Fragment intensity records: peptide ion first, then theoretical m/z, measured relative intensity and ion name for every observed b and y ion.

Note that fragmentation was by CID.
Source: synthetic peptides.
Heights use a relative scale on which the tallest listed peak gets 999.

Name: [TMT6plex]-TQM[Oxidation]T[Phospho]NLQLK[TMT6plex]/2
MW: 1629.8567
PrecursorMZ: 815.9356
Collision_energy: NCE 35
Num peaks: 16
331.218 70 b1
376.276 529 y1
459.276 90 b2
489.360 370 y2
513.283 20 y6(2+)
606.312 50 b3
617.418 270 y3
730.502 180 y4
787.326 90 b4
844.545 999 y5
901.369 30 b5
1014.453 160 b6
1025.559 40 y6
1142.511 130 b7
1172.595 20 y7
1255.595 210 b8

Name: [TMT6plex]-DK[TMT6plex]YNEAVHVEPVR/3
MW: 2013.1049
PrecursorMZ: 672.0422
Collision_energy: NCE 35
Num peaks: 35
274.187 20 y2
300.179 10 y5(2+)
345.197 170 b1
351.731 40 b2(2+)
368.709 200 y6(2+)
371.240 539 y3
418.243 40 y7(2+)
433.263 70 b3(2+)
453.761 60 y8(2+)
490.284 300 b4(2+)
500.283 220 y4
518.283 20 y9(2+)
554.806 430 b5(2+)
575.304 60 y10(2+)
590.324 769 b6(2+)
599.351 430 y5
639.858 999 b7(2+)
656.836 200 y11(2+)
702.455 30 b2
708.388 519 b8(2+)
736.410 559 y6
757.922 280 b9(2+)
822.443 709 b10(2+)
835.478 659 y7
865.518 20 b3
870.970 80 b11(2+)
906.516 270 y8
920.504 380 b12(2+)
979.561 30 b4
1035.558 70 y9
1108.604 70 b5
1149.601 40 y10
1179.641 70 b6
1278.709 260 b7
1312.664 20 y11

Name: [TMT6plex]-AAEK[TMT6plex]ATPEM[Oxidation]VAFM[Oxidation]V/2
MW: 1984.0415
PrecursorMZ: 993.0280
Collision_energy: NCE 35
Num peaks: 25
301.207 10 b1
372.244 10 b2
412.190 30 y3
483.227 20 y4
501.287 60 b3
582.296 20 y5
628.866 80 b8(2+)
702.384 200 b9(2+)
729.331 30 y6
742.888 30 y11(2+)
751.918 440 b10(2+)
787.437 829 b11(2+)
858.545 100 b4
860.971 909 b12(2+)
929.582 999 b5
934.489 689 b13(2+)
955.426 160 y8
1030.630 370 b6
1056.474 30 y9
1256.725 70 b8
1403.760 40 b9
1484.769 20 y11
1502.829 60 b10
1573.866 60 b11
1720.934 20 b12

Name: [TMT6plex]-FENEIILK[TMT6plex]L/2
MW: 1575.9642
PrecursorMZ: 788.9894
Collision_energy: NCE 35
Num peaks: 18
377.239 90 b1
414.810 110 y5(2+)
479.331 20 y6(2+)
489.360 200 y2
506.281 160 b2
600.874 180 y8(2+)
602.444 270 y3
620.324 80 b3
715.528 240 y4
723.442 999 b8(2+)
749.367 270 b4
828.612 160 y5
862.451 240 b5
957.655 70 y6
975.535 240 b6
1071.698 170 y7
1088.619 140 b7
1200.740 100 y8

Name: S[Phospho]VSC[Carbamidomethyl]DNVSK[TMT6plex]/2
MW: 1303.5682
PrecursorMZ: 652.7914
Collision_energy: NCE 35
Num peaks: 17
267.074 30 b2
354.106 30 b3
376.276 250 y1
463.308 999 y2
476.242 80 y6(2+)
514.137 30 b4
519.758 649 y7(2+)
562.376 200 y3
569.292 30 y8(2+)
629.164 110 b5
676.419 90 y4
743.207 40 b6
791.446 150 y5
842.275 260 b7
929.307 30 b8
951.477 80 y6
1038.509 50 y7

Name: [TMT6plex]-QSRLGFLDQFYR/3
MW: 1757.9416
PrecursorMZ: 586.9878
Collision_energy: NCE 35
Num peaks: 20
175.119 30 y1
301.185 40 b3(2+)
338.182 20 y2
358.229 30 b1
386.237 20 b5(2+)
445.261 30 b2
459.772 20 b6(2+)
485.251 40 y3
516.314 40 b7(2+)
573.827 999 b8(2+)
613.309 360 y4
637.856 200 b9(2+)
657.851 10 y10(2+)
701.367 30 y11(2+)
711.391 290 b10(2+)
728.336 80 y5
792.922 110 b11(2+)
841.420 50 y6
988.489 20 y7
1158.594 20 y9

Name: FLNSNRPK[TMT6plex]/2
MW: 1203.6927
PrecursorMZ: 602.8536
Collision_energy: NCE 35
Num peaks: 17
261.160 60 b2
366.693 20 b6(2+)
372.240 60 y4(2+)
375.203 70 b3
376.276 300 y1
415.756 100 y5(2+)
462.235 30 b4
472.777 190 y6(2+)
473.328 999 y2
529.319 220 y7(2+)
576.278 330 b5
629.430 40 y3
732.379 270 b6
743.473 50 y4
829.432 50 b7
830.505 90 y5
944.547 140 y6

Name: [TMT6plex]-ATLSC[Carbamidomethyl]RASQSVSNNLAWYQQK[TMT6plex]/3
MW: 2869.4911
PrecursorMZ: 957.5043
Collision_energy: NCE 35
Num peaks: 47
301.207 28 b1
376.276 250 y1
402.255 55 b2
491.271 55 y5(2+)
495.274 55 b7(2+)
504.334 194 y2
515.339 83 b3
602.371 83 b4
632.393 472 y3
640.353 28 y8(2+)
646.335 111 b10(2+)
695.869 222 b11(2+)
739.385 55 b12(2+)
740.891 55 y10(2+)
762.402 83 b5
790.425 55 y11(2+)
795.456 749 y4
796.407 416 b13(2+)
833.941 28 y12(2+)
853.428 999 b14(2+)
909.970 999 b15(2+)
918.503 83 b6
941.486 278 y14(2+)
945.489 555 b16(2+)
981.536 583 y5
989.540 28 b7
1038.528 638 b17(2+)
1052.573 555 y6
1055.056 55 y16(2+)
1076.572 55 b8
1120.060 361 b18(2+)
1165.657 139 y7
1178.587 139 y18(2+)
1184.089 500 b19(2+)
1204.631 83 b9
1235.129 139 y19(2+)
1248.119 166 b20(2+)
1279.700 111 y8
1285.653 222 y20(2+)
1291.663 55 b10
1390.731 83 b11
1393.743 83 y9
1477.763 28 b12
1480.775 111 y10
1591.806 55 b13
1666.875 55 y12
1889.970 55 b16

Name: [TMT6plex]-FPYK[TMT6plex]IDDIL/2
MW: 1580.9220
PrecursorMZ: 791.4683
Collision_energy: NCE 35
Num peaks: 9
377.239 100 b1
497.810 20 b4(2+)
554.826 40 y7(2+)
603.353 20 y8(2+)
611.865 410 b6(2+)
669.379 999 b7(2+)
725.921 110 b8(2+)
1108.645 10 y7
1205.698 180 y8

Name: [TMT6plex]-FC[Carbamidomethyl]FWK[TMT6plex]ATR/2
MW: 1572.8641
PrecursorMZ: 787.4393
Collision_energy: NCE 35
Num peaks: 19
276.167 48 y2
347.204 108 y3
377.239 433 b1
445.774 72 y5(2+)
519.308 12 y6(2+)
537.269 373 b2
599.324 253 y7(2+)
614.341 349 b5(2+)
649.860 650 b6(2+)
684.338 301 b3
700.383 530 b7(2+)
704.462 313 y4
870.417 169 b4
890.541 349 y5
1037.609 457 y6
1197.640 999 y7
1227.675 229 b5
1298.712 108 b6
1399.760 638 b7

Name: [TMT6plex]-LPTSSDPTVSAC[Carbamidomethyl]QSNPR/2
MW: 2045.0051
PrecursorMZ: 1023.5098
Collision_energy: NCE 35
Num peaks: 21
343.254 120 b1
473.247 10 y4
541.355 10 b3
601.305 10 y5
628.387 20 b4
715.419 20 b5
761.336 30 y6
830.446 649 b6
832.373 50 y7
852.386 80 y16(2+)
919.405 130 y8
1119.521 20 y10
1127.615 40 b9
1214.647 10 b10
1216.574 999 y11
1285.684 10 b11
1331.601 30 y12
1418.633 30 y13
1505.665 30 y14
1703.765 290 y16
1774.848 20 b15

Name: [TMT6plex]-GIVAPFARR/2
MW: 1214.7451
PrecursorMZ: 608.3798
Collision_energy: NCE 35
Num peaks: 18
175.119 130 y1
287.192 50 b1
331.220 10 y2
359.211 20 y6(2+)
400.276 110 b2
408.746 10 y7(2+)
499.344 110 b3
521.324 280 b8(2+)
549.326 30 y4
570.381 240 b4
646.378 60 y5
667.434 10 b5
717.415 60 y6
814.502 40 b6
816.484 90 y7
885.540 80 b7
929.568 20 y8
1041.641 999 b8

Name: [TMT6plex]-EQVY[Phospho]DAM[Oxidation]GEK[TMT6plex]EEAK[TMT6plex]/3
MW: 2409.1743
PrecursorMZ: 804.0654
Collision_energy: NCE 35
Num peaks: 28
359.213 130 b1
376.276 120 y1
447.313 170 y2
487.271 100 b2
531.832 340 y5(2+)
576.355 130 y3
586.340 90 b3
596.353 80 y6(2+)
624.864 290 y7(2+)
698.381 80 y8(2+)
705.398 90 y4
733.900 999 y9(2+)
791.413 80 y10(2+)
829.369 30 b4
853.399 60 b10(2+)
912.928 40 y11(2+)
917.920 60 b11(2+)
944.396 639 b5
962.462 90 y12(2+)
982.442 180 b12(2+)
1015.434 70 b6
1017.960 250 b13(2+)
1026.492 10 y13(2+)
1062.656 40 y5
1162.469 40 b7
1219.490 10 b8
1248.720 20 y7
1348.533 30 b9

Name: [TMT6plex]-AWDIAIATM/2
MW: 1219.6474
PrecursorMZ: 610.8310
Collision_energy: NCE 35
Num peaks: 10
251.106 416 y2
322.143 333 y3
435.227 167 y4
487.287 83 b2
506.264 125 y5
715.398 125 b4
786.435 375 b5
899.519 999 b6
970.556 957 b7
1071.604 42 b8